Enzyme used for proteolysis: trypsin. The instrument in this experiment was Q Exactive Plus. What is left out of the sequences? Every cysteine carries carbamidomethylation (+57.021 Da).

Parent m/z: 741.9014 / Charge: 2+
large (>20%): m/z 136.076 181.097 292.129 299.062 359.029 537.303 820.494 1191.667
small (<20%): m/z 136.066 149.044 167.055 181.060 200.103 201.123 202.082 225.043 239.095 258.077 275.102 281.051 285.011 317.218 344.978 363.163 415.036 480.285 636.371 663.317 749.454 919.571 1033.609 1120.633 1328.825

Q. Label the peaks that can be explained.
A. 136.08 (imm(Y)); 200.10 (int(QA)); 202.08 (int(SN)); 275.10 (b2-NH3); 292.13 (b2); 317.22 (y3); 363.16 (b3); 480.29 (y4); 537.30 (y5); 636.37 (y6); 663.32 (b6); 749.45 (y7); 820.49 (y8); 919.57 (y9); 1033.61 (y10); 1120.63 (y11); 1191.67 (y12)

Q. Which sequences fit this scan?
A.
1) YQASNVALVGYGIK, 99%

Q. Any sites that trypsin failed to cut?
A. No, none.